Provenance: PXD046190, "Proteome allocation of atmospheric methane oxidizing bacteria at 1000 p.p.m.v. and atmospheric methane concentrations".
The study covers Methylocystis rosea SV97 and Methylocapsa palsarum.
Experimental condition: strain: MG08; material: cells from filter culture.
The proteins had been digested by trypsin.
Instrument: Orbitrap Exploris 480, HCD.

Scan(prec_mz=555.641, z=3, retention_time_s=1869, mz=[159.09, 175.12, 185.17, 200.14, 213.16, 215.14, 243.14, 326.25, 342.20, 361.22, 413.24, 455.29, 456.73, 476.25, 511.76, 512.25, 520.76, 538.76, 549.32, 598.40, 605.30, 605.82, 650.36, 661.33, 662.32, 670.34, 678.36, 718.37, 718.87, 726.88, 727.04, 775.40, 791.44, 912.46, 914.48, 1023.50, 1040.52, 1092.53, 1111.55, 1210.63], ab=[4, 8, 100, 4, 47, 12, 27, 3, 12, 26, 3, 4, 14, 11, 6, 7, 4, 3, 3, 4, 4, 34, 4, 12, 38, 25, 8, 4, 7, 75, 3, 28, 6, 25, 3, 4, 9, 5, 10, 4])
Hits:
  LVLEVAQHLGEN[Deamidated]SVR (near certain)
Modifications: deamidation on N12; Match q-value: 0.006; Measured neutral mass: 1663.901 Da
Peak labels: y1 at 175.12; a2 at 185.17; b2 at 213.16; int. LE-CO at 215.14; int. LE at 243.14; b3 at 326.25; int. VLE at 342.20; y3 at 361.22; int. LEVA at 413.24; b4 at 455.29; y8++ at 456.73; y4 at 476.25; y9-H2O++ at 511.76; y9-NH3++ at 512.25; y9++ at 520.76; y5 at 605.30; y11++ at 605.82; y12-H2O++ at 661.33; y6 at 662.32; y12++ at 670.34; y13-NH3++ at 718.37; y13++ at 726.88; y7 at 775.40; y8 at 912.46; y9 at 1040.52; y10 at 1111.55; y11 at 1210.63